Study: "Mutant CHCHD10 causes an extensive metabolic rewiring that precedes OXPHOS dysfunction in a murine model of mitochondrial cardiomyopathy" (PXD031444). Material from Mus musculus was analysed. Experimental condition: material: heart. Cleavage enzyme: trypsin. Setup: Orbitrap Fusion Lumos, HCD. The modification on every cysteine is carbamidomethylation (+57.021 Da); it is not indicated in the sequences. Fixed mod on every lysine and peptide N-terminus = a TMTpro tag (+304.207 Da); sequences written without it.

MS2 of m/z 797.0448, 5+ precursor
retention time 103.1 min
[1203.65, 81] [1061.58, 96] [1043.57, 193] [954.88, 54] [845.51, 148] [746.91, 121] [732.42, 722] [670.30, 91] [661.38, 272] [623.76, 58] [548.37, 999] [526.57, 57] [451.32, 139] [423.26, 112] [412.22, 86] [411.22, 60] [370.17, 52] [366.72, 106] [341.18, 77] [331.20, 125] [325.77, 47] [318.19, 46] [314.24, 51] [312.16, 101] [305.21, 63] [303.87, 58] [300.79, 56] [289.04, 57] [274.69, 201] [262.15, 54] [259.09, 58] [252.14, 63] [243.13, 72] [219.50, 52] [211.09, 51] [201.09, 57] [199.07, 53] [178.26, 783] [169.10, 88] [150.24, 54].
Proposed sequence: GGLEAIESLPALESEKGDFLPATAAEEVPK
Probability: 60%
Fragment assignments:
| m/z | ion |
|---|---|
| 548.37 | y2 |
| 732.42 | b5 |
| 661.38 | b4 |
| 274.69 | y2++ |
| 1043.57 | b8-H2O |
| 845.51 | b6 |
| 451.32 | y1 |
| 1061.58 | b8 |
| 169.10 | internal-PA |
| 412.22 | internal-PATAA |
| 341.18 | internal-PATA |
| 243.13 | internal-LE |
| 305.21 | tag ion |
| 411.22 | internal-PALE |
| 259.09 | internal-EE |
| 201.09 | internal-EA |